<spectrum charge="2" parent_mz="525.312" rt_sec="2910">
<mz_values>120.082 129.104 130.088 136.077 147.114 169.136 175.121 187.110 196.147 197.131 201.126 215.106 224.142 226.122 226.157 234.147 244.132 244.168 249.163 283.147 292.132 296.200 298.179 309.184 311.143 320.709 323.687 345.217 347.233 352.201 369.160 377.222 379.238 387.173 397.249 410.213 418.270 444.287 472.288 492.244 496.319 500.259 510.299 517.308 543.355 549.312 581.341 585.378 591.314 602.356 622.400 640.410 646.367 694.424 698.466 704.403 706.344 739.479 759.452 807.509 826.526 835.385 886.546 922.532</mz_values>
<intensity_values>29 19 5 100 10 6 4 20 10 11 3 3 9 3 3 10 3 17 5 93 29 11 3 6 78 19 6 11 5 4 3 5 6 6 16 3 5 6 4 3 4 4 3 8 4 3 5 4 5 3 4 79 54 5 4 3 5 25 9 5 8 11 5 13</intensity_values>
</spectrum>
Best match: YFVPVVTPK
Conf.: secure, 99%
Modifications: none
Formula: C53H80N10O12
Monoisotopic mass: 1048.5957 Da
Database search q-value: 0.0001
Precursor neutral mass: 1048.609 Da
Assigned peaks: 136.077 = Imm-Y, 283.147 = a_2, 640.410 = y_6, 311.143 = b_2, 120.082 = Imm-F, 739.479 = y_7, 320.709 = y_6++, 129.104 = y_1-H2O, 244.168 = y_2, 397.249 = PVVT internal, 197.131 = VP internal, 345.217 = y_3, 296.200 = VPV internal, 147.114 = y_1, 444.287 = y_4, 169.136 = VP-CO internal, 886.546 = y_8, 130.088 = y_1-NH3, 622.400 = y_6-H2O, 543.355 = y_5, 226.157 = y_2-H2O, 410.213 = b_3, 201.126 = VT internal, 298.179 = VTP internal
Likely also present: KDLLAYLSK [z=2] - 234.147 = y_2, 244.132 = b_2, 347.233 = y_3, 510.299 = y_4, 694.424 = y_6, 704.403 = b_6, 807.509 = y_7, 922.532 = y_8

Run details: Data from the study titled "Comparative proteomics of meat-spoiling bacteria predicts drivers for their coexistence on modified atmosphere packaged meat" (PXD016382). Recorded for this sample: material: bacterial cells; medium: meat simulation medium; time: exponential growth phase. The peptides come from proteins digested with trypsin. MS instrument: Q Exactive HF-X | fragmentation: HCD.